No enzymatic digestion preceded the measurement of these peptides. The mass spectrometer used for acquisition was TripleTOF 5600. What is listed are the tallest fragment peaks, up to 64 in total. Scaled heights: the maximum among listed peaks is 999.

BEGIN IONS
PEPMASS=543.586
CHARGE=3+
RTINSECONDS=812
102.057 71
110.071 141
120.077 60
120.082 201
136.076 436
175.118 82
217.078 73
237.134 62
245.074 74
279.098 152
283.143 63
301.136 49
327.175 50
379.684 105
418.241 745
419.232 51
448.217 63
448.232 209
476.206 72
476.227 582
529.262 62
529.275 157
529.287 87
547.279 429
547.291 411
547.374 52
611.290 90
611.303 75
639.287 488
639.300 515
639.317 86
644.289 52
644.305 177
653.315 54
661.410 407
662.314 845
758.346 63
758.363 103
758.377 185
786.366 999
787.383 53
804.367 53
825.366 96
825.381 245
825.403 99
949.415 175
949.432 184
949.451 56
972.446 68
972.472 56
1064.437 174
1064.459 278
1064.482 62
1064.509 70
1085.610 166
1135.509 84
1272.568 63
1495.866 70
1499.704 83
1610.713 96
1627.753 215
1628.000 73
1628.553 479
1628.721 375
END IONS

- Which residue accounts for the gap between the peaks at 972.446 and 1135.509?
  The residue matching the gap of 163.063 is tyrosine (Y), residue mass 163.063.

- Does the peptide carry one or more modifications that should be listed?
  No modification to report.

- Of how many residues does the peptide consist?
  It contains 14 residues.

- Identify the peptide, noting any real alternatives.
  EGAVHYFYDESGVR [0.99]

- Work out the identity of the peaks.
  a1 = 102.057, H immonium = 110.071, F immonium = 120.082, Y immonium = 136.076, y1 = 175.118, internal ES = 217.078, internal VH = 237.134, internal DE = 245.074, internal YD = 279.098, internal HY = 301.136, y4 = 418.241, b5-H2O = 476.227, y5-H2O = 529.275, y5 = 547.279, b6-H2O = 639.287, y6-H2O = 644.305, y6 = 662.314, b7-H2O = 786.366, b7 = 804.367, y7 = 825.381, b8-H2O = 949.415, y8 = 972.446, b9-H2O = 1064.437, y9 = 1135.509, y10 = 1272.568, y13 = 1499.704, p = 1628.721

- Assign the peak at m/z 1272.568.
  What appears at m/z 1272.568 is y10, namely the last 10 residues (HYFYDESGVR), charge 1+.

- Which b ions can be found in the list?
  b7.

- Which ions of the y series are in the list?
  y1, y4, y5, y6, y7, y8, y9, y10 and y13.